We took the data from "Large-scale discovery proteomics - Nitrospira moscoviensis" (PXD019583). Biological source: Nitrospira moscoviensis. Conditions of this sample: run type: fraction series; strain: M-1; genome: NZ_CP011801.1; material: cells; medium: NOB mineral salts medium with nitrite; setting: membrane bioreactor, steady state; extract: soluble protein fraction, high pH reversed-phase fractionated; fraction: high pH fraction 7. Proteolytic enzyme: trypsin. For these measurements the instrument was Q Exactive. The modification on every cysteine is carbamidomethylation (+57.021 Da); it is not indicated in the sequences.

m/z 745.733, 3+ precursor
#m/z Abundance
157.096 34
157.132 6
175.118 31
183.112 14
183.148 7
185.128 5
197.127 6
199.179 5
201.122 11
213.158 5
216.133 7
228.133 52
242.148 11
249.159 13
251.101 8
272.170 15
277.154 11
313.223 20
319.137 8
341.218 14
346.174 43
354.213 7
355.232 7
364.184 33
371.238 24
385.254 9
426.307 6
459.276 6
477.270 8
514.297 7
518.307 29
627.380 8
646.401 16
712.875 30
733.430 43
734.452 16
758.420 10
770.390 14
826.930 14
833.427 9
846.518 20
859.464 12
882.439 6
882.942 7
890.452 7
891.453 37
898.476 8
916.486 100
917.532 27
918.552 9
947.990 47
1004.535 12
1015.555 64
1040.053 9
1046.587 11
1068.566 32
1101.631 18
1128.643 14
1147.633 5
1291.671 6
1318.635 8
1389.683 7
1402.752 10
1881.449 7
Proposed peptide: VGALLELDGPTTEALSKFPVR, carrying a sodium ion in place of a proton (+21.982 Da) at an undetermined site
Match probability: 90%
Alternative assignments: -
Species: Nitrospira moscoviensis
Observed mass: 2234.177 Da
Matched peaks:
mz,ion
157.096,b2
157.132,internal AL-CO
175.118,y1
183.112,internal LS-H2O
185.128,internal AL
197.127,internal PV
201.122,internal LS
216.133,internal SK
228.133,b3
242.148,internal GAL
251.101,internal LD[Cation:Na]
313.223,a4
341.218,b4
354.213,y3-NH3
355.232,internal GALL
371.238,y3
459.276,y8++
518.307,y4
646.401,y5
733.430,y6
770.390,y14++
826.930,y15++
833.427,b8
846.518,y7
882.439,y16-H2O++
882.942,y16-NH3++
890.452,b9
891.453,y16++
947.990,y17++
1004.535,y18++
1040.053,y19++
1046.587,y9
1068.566,y20++
1147.633,y10
1318.635,b13
1389.683,b14
1402.752,y13